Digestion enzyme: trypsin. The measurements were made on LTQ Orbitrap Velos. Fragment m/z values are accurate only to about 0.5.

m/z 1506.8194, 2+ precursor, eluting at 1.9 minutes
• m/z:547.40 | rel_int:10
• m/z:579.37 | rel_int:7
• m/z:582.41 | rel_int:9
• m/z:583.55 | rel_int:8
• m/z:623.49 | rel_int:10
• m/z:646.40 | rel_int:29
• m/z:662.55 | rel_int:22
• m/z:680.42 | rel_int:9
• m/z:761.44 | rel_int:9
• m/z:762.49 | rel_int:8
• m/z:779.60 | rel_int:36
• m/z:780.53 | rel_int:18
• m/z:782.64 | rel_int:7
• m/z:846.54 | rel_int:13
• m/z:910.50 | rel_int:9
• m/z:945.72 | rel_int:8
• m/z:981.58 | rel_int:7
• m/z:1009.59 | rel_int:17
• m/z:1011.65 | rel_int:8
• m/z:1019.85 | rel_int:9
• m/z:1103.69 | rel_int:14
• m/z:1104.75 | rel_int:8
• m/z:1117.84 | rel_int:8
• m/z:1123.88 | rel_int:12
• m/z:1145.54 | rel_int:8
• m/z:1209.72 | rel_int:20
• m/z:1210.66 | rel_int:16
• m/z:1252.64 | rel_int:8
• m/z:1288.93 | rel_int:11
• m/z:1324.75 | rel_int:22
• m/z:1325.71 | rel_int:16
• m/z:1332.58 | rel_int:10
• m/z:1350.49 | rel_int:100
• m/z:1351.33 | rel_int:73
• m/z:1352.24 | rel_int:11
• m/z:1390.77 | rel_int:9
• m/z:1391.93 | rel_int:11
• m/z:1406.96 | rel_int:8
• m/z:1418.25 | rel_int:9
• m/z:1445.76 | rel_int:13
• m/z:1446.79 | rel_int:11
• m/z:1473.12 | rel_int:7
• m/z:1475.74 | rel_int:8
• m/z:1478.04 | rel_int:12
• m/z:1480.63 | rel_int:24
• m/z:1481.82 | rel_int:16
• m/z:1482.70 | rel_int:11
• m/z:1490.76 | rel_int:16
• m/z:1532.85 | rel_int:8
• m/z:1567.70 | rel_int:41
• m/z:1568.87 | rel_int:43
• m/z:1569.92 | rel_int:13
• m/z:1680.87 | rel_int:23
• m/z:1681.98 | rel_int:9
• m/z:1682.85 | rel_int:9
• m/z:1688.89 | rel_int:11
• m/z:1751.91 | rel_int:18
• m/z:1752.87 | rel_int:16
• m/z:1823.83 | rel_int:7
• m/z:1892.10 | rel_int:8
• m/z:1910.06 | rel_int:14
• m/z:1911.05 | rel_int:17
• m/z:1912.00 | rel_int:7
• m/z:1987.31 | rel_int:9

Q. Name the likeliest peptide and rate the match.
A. {"TLVPVLGVPVQSAALSGVDSLYSIVQM[Oxidation]PR": "near certain, 99%"}

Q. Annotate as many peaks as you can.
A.
| m/z | ion |
|---|---|
| 547.40 | y4 |
| 646.40 | y5 |
| 846.54 | y7 |
| 1009.59 | y8 |
| 1209.72 | y10 |
| 1324.75 | y11 |
| 1567.70 | y14 |
| 1680.87 | y15 |
| 1751.91 | y16 |
| 1910.06 | y18 |
| 1019.85 | y19^2 |
| 1117.84 | y21^2 |
| 1350.49 | y26^2 |
| 623.49 | b6 |
| 680.42 | b7 |
| 779.60 | b8 |
| 1103.69 | b11 |
| 1532.85 | b16 |
| 1892.10 | y18-H2O |
| 662.55 | b7-H2O |
| 761.44 | b8-H2O |
| 780.53 | b8 13C |
| 1104.75 | b11 13C |
| 1210.66 | y10 13C |
| 1325.71 | y11 13C |
| 1568.87 | y14 13C |
| 1681.98 | y15 13C |
| 1752.87 | y16 13C |
| 1911.05 | y18 13C |

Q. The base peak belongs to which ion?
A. Peak m/z 1350.49 -> y26^2: the last 26 residues (PVLGVPVQSAALSGVDSLYSIVQMPR), charge 2+.

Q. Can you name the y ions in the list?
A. y4, y5, y7, y8, y10, y11, y14, y15, y16, y18, y19, y21 and y26.